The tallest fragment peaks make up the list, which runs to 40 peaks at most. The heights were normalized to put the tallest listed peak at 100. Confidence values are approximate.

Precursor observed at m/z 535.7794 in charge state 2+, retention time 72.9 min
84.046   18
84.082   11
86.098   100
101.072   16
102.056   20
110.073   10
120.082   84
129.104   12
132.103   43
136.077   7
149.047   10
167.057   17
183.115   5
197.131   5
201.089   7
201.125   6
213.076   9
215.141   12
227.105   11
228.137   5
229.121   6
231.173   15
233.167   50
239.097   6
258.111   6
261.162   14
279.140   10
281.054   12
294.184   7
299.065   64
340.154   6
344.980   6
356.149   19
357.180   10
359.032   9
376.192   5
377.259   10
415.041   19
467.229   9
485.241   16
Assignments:
immonium E-H2O	84.046
immonium L/I	86.098
a1	101.072
immonium E	102.056
y1	132.103
y2	231.173
b2	258.111
b3-NH3	340.154
internal PEE	356.149
b3	357.180
b4-H2O	467.229
b4	485.241
Candidates:
1) QEVQPEEVL, high, 99%
Modified residues: none | Formula: C46H75N11O18 | Theoretical neutral mass: 1069.5292 Da | Mass error: +14.1 ppm | Explained intensity: 39% | Protein match: GTPase-activating protein and VPS9 domain-containing protein 1 (GAPVD1, Q14C86) | Position in protein: 507-515 | Protein's organism: Homo sapiens | Observed mass: 1069.544 Da

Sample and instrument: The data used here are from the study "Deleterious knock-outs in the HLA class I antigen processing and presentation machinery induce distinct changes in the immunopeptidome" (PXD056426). Biological source: Homo sapiens. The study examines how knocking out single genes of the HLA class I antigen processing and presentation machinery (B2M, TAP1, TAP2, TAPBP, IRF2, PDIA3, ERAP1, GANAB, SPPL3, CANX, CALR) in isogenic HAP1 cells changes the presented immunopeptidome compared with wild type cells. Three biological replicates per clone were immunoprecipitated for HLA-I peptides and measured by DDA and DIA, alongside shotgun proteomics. Conditions of this sample: strain: HAP1; material: cultured cells; extract: HLA class I immunopeptides (W6/32 immunoprecipitation). Digestion enzyme: none used. Mass spectrometer: Q Exactive HF. Fragmentation method: HCD.